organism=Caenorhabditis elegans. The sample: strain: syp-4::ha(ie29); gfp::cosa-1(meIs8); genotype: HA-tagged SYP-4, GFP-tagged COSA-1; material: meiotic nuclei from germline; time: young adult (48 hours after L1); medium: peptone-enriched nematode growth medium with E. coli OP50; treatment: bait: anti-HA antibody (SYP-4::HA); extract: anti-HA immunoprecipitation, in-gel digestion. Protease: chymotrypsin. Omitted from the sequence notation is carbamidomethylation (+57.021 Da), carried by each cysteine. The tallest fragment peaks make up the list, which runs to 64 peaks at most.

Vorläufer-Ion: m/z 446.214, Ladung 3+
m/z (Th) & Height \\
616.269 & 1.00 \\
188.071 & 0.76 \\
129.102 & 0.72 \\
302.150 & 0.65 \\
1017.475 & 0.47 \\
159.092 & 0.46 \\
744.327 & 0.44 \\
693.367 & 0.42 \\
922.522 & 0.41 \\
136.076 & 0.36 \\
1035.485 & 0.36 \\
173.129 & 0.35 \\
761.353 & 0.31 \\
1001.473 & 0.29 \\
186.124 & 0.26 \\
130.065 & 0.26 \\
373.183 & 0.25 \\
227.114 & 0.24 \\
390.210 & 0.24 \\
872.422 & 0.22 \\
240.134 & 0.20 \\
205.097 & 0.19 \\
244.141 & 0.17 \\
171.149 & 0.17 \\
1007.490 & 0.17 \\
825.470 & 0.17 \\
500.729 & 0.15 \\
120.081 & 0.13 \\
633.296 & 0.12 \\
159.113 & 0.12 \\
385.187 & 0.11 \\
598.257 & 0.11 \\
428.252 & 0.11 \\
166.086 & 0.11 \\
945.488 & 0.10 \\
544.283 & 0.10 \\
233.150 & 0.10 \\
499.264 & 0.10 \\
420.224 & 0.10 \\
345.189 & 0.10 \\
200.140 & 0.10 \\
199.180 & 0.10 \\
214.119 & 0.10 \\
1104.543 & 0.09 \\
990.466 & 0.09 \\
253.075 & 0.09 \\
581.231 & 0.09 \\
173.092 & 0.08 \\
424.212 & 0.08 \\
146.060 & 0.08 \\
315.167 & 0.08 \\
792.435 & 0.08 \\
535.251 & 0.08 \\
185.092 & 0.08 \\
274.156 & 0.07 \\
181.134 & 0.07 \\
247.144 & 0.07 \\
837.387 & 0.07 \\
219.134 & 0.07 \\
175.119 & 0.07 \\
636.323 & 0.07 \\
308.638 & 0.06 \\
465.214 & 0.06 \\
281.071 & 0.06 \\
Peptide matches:
- SREQDQKYPW (0.99)
PTMs: none | Explained intensity: 42% | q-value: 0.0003 | Protein: Large ribosomal subunit protein mL37 (mrpl-37, O18199) | Residues: 307-316 | Neutral mass: 1335.620 Da | Order taken from the database: S1-R2, Q4-D5
Fragment annotation: 616.269 b5, 302.150 y2, 1017.475 b8-H2O, 159.092 imm. W, 744.327 b6, 136.076 imm. Y, 1035.485 b8, 373.183 b3, 227.114 b2-NH3, 872.422 b7, 205.097 y1, 244.141 b2, 1007.490 a8, 598.257 b5-H2O, 420.224 internal QKY, 345.189 a3, 535.251 internal DQKY, 308.638 b5(2+), 465.214 y3